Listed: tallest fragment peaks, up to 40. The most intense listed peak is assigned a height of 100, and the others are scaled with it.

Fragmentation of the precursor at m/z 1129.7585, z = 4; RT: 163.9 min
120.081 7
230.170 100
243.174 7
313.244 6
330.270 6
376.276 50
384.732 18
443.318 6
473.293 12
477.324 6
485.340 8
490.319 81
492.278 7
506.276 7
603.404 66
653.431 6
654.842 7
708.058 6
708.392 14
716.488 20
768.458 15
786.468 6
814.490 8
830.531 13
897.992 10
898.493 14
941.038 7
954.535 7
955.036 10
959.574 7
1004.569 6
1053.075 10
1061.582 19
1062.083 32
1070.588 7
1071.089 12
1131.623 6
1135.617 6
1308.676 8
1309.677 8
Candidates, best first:
1) [TMT6plex]-VRVS[Phospho]DNELS[Phospho]DK[TMT6plex]ELVDFLS[Phospho]EDS[Phospho]DNGDENLLNK[TMT6plex] [0.85]
Modifications: a TMT 6/10/11-plex tag on the N-terminus, phosphorylation on S4, phosphorylation on S9, a TMT 6/10/11-plex tag on K11, phosphorylation on S18, phosphorylation on S21 and a TMT 6/10/11-plex tag on K31 | Chemical formula: C170[13C]12H298N43[15N]3O78P4 | Precursor error: +0.4 ppm | Intensity explained: 65% | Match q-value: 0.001 | Protein match: Eukaryotic translation initiation factor 3 subunit B (PF3D7_0517700, Q8I3T1) | Order taken from the database: V1-R2, V3-N23, G24-D25
Interpreted peaks:
376.276 → y(1) +K[TMT6plex]
490.319 → y(2) +N
603.404 → y(3) +L
716.488 → y(4) +L
830.531 → y(5) +N
959.574 → y(6) +E
1131.623 → y(8) +GD
485.340 → b(2) +[TMT6plex]-VR
243.174 → b(2)²⁺
473.293 → y(2)-NH3
653.431 → b(4)-H3PO4
768.458 → b(5)-H3PO4
384.732 → b(5)-H3PO4²⁺
506.276 → b(7)-H3PO4²⁺
120.081 → immonium F
230.170 → tag ion

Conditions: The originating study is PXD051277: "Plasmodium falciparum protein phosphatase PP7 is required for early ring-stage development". Derived from Plasmodium falciparum 3D7. The enzyme used for digestion was trypsin. The fragmentation method was HCD, and the measurements were made on Orbitrap Eclipse.